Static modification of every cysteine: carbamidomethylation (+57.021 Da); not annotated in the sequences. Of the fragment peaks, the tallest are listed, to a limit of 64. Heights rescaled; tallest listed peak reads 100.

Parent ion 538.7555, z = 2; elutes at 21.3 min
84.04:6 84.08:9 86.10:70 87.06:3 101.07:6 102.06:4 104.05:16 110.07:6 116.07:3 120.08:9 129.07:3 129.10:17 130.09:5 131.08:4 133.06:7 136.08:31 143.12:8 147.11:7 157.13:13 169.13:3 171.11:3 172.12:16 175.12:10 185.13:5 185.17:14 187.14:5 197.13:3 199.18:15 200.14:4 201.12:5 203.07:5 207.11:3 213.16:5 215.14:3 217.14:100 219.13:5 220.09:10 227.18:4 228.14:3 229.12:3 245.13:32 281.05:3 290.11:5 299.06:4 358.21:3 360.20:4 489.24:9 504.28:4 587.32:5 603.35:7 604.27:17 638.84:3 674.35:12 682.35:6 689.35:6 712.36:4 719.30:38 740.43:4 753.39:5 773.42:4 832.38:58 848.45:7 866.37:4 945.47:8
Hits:
1. MLLDDENAR (prob. 0.99)
Modifications: none
Chemical formula: C43H73N13O17S
Theoretical neutral mass: 1075.4968 Da
Mass error: -0.3 ppm
Share of listed intensity explained: 58%
Cleavages seen: 7 of 8
Precursor neutral mass: 1075.496 Da
Order not fixed by the main ion series: N7-A8
Assigned peaks:
175.12 → y1+
360.20 → y3+
489.24 → y4+
604.27 → y5+
719.30 → y6+
832.38 → y7+
945.47 → y8+
245.13 → b2+
358.21 → b3+
217.14 → a2+
199.18 → int(LL-CO)
201.12 → int(LD-CO)
227.18 → int(LL)
229.12 → int(LD)
84.04 → E-H2O immonium
86.10 → L/I immonium
87.06 → N immonium
102.06 → E immonium
104.05 → M immonium

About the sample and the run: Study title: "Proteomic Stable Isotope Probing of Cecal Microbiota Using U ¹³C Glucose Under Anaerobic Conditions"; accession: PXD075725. Peptides were generated by digestion with trypsin. The measurements used Orbitrap Fusion Lumos as the mass spectrometer and HCD for fragmentation.